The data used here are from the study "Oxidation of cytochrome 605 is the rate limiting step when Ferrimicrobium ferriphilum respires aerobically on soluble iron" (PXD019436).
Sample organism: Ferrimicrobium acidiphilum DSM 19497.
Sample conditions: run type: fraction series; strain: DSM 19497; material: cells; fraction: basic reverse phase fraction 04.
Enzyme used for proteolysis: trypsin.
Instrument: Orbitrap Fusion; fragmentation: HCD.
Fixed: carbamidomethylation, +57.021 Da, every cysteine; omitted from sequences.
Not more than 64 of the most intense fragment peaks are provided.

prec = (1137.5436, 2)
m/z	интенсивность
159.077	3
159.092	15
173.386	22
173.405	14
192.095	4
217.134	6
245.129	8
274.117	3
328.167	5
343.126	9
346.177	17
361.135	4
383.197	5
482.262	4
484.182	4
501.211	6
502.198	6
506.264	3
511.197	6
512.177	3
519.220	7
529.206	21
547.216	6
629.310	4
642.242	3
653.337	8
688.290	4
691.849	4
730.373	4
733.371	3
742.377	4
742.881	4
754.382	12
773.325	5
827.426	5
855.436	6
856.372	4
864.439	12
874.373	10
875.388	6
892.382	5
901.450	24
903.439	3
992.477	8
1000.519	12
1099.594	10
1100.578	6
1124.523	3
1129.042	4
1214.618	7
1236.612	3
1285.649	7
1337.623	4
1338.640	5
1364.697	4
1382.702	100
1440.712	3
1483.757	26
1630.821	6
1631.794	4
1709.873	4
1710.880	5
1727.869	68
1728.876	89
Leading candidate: WSN(deam)GTPFTPADVVFTFDMLK - 95%
Formula: C107H152N22O31S
Theoretical neutral mass: 2273.0715 Da
Error: +0.5 ppm
Source protein: Oligopeptide-binding protein AppA (appA2, A0A0D8FSY8)
Measured neutral mass: 2273.073 Da
Order not shown by the fragments: W1-S2, N3-T5, D17-K20
Assignments: internal GT (159.077); immonium W (159.092); internal PF-CO (217.134); internal PF (245.129); b2 (274.117); internal TPF-H2O (328.167); internal TPF (346.177); internal SN(deam)GT (361.135); internal PADVV (482.262); y4 (506.264); a5 (519.220); b5-H2O (529.206); b5 (547.216); y5 (653.337); y12²⁺ (691.849); y13-H2O²⁺ (733.371); y13²⁺ (742.377); y13²⁺ isotope (742.881); y6 (754.382); b7-H2O (773.325); y15-H2O²⁺ (855.436); y15²⁺ (864.439); b8-H2O (874.373); b8 (892.382); y7 (901.450); y18-NH3²⁺ (992.477); y8 (1000.519); y9 (1099.594); prec-NH3²⁺ (1129.042); y10 (1214.618); y11 (1285.649); y12-H2O (1364.697); y12 (1382.702); y13 (1483.757); y14 (1630.821); y15-H2O (1709.873); y15-H2O isotope (1710.880); y15 (1727.869); y15 isotope (1728.876)